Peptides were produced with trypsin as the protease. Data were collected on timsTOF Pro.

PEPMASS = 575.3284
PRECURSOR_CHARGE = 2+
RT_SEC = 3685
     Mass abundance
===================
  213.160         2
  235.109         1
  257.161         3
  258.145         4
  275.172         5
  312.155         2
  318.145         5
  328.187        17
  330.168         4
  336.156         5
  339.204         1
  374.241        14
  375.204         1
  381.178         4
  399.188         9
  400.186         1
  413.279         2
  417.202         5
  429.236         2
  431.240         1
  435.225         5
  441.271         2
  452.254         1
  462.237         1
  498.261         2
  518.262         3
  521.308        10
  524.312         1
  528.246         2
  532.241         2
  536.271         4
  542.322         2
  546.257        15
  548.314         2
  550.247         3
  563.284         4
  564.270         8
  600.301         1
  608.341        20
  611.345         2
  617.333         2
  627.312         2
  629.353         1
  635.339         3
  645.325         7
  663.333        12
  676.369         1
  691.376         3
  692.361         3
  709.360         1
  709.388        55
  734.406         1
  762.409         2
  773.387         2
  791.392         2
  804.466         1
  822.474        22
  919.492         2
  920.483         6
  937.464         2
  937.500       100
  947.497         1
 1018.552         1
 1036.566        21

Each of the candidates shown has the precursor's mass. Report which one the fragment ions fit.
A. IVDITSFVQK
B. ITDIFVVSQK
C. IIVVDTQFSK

A, which is IVDITSFVQK. Ion matches (b and y): 13 for A, 3 for B and 2 for C.

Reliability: 0.99
Assigned peaks:
b(2): 213.160
internal SF: 235.109
y(2)-H2O: 257.161
y(2)-NH3: 258.145
y(2): 275.172
internal DIT-H2O: 312.155
internal TSF-H2O: 318.145
b(3): 328.187
internal DIT: 330.168
internal TSF: 336.156
y(3): 374.241
internal FVQ: 375.204
a(4): 413.279
internal VDIT: 429.236
internal TSFV: 435.225
b(4): 441.271
internal SFVQ: 462.237
y(4): 521.308
b(5)-H2O: 524.312
b(5): 542.322
y(5): 608.341
b(6)-H2O: 611.345
b(6): 629.353
y(6)-H2O: 691.376
y(6)-NH3: 692.361
y(6): 709.388
y(7)-H2O: 804.466
y(7): 822.474
y(8)-H2O: 919.492
y(8)-NH3: 920.483
y(8): 937.500
y(9)-H2O: 1018.552
y(9): 1036.566